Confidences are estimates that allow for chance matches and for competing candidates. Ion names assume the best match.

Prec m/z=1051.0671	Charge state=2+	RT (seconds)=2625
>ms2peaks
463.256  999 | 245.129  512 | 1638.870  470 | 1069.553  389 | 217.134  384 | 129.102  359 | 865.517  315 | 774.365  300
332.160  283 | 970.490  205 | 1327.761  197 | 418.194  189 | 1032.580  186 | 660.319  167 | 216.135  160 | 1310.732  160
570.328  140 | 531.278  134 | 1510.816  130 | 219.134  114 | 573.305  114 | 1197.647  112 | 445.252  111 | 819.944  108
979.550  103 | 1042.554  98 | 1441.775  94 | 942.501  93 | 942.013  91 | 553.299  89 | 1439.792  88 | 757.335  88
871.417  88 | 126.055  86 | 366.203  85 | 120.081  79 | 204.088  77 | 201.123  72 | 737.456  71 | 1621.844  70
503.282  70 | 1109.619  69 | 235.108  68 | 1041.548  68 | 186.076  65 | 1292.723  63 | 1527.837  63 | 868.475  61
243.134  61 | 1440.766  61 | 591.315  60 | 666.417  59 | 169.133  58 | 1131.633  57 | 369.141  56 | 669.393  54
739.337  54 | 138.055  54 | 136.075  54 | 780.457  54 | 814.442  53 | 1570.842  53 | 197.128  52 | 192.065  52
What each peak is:
120.081 → imm F
169.133 → internal-PV-28
197.128 → internal-PV
201.123 → y2-18
216.135 → b2
217.134 → internal-PF-28
219.134 → y2
235.108 → internal-FS
243.134 → internal-IE
245.129 → internal-PF
332.160 → internal-PFS
366.203 → y3
418.194 → b4
463.256 → y4
503.282 → a5
531.278 → b5
573.305 → y5-18
591.315 → y5
660.319 → b6
666.417 → internal-PVVKIE
757.335 → b7-17
774.365 → b7
819.944 → b15^2+
868.475 → b16^2+
871.417 → b8
970.490 → b9
1032.580 → y9
1042.554 → p-17^2+
1069.553 → b10
1131.633 → y10
1197.647 → b11
1292.723 → b12-18
1310.732 → b12
1327.761 → y12
1439.792 → b13
1510.816 → b14
1570.842 → y14
1621.844 → b15-17
1638.870 → b15
Ranking:
* SKSDIENPVVKIEAQPFSL (0.99)
Modified residues: none | Molecular formula: C94H153N23O31 | Calculated monoisotopic mass: 2100.1103 Da | Error: +4.5 ppm | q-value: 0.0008 | Residues whose order the peaks leave open: S1-K2, S3-D4, S18-L19

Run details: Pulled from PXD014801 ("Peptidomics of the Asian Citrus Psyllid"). Source organism: Diaphorina citri. The peptides went into the measurement without being digested by a protease. MS instrument: Orbitrap Fusion Lumos.